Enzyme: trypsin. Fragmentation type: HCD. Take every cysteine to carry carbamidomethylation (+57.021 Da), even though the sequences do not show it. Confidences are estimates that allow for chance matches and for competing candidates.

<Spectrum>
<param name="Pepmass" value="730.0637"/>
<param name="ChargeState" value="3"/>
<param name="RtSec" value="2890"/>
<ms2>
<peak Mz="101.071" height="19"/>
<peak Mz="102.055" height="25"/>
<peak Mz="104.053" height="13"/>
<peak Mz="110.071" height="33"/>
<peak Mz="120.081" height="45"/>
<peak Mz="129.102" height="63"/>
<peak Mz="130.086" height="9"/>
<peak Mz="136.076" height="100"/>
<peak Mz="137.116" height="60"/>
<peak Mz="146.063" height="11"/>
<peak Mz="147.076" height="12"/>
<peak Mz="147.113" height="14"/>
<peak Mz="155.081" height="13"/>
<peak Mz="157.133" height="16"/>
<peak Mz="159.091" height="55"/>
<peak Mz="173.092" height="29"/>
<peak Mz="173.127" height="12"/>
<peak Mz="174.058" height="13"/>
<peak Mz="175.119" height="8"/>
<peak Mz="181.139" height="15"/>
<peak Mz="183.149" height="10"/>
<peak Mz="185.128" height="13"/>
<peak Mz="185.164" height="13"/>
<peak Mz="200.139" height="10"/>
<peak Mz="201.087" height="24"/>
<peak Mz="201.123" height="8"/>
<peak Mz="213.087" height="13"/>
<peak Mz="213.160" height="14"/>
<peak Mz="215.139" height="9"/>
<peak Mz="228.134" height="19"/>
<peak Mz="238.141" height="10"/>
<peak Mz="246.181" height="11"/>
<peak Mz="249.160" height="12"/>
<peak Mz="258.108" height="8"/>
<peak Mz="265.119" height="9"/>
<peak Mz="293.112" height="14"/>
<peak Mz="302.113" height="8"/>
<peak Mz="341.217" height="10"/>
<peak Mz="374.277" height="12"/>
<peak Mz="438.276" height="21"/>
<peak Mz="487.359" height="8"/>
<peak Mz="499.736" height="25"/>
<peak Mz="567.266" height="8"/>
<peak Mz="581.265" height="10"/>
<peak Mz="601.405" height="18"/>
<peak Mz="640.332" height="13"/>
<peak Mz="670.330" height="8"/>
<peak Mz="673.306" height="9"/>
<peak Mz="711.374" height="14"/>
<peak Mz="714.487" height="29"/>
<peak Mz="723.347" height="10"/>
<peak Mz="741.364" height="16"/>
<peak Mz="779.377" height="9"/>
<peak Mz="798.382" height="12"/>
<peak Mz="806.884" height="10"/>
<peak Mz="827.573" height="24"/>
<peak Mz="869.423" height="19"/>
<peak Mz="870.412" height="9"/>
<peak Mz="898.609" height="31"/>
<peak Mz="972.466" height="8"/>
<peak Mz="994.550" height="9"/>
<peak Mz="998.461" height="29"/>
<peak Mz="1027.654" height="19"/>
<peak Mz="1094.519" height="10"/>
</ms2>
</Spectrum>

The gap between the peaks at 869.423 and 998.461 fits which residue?
The spacing of 129.038 matches glutamate (E), whose residue mass is 129.043.

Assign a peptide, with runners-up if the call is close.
{"AEGQRQAQEYEALLNIKVK": "99%"}

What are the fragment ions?
136.076 imm(Y), 129.102 y1-H2O, 898.609 y8, 714.487 y6, 998.461 b9, 173.092 a2, 499.736 b9^2, 102.055 imm(E), 201.087 b2, 827.573 y7, 1027.654 y9, 869.423 b8, 101.071 imm(Q), 601.405 y5, 741.364 b7, 147.113 y1, 374.277 y3, 246.181 y2, 341.217 internal LLN, 723.347 b7-H2O, 581.265 b10^2, 994.550 y17^2, 130.086 y1-NH3, 487.359 y4, 670.330 b6, 258.108 b3